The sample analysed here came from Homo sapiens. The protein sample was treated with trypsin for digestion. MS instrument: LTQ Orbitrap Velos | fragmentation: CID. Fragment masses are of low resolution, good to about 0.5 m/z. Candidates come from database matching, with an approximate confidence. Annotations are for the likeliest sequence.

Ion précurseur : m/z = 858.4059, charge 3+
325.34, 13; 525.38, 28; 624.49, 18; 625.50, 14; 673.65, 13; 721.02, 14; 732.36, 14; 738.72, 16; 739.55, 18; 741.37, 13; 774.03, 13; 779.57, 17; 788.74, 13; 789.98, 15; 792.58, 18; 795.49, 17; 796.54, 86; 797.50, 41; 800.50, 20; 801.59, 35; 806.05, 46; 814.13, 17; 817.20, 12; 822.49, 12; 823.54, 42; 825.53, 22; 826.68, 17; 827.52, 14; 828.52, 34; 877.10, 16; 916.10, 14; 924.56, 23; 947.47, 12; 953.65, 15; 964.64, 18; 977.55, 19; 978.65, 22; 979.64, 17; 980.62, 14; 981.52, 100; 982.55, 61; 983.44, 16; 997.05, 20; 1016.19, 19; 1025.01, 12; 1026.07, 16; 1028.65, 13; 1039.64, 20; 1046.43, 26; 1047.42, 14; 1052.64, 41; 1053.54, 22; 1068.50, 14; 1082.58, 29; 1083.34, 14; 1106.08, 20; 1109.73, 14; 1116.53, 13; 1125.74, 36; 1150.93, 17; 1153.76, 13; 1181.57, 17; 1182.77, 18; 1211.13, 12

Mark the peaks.
* 325.34 = y3
* 525.38 = y5
* 624.49 = y6
* 739.55 = y7
* 796.54 = y8
* 924.56 = y9
* 981.52 = y10
* 1052.64 = y11
* 1181.57 = y12
* 814.13 = y16^2
* 947.47 = b8
* 1046.43 = b9
* 825.53 = b15^2
* 1025.01 = b19^2
* 1068.50 = b20^2
* 1153.76 = b22^2
* 797.50 = y8 iso1
* 982.55 = y10 iso1
* 1047.42 = b9 iso1
* 1053.54 = y11 iso1

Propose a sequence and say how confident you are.
AHEPTYFTVDC[+57.0215]AEAGQGDVSIGIK[+8.0142] - 0.99

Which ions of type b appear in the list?
b8, b9, b15, b19, b20 and b22.

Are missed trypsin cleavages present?
None present.

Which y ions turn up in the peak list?
y3, y5, y6, y7, y8, y9, y10, y11, y12 and y16.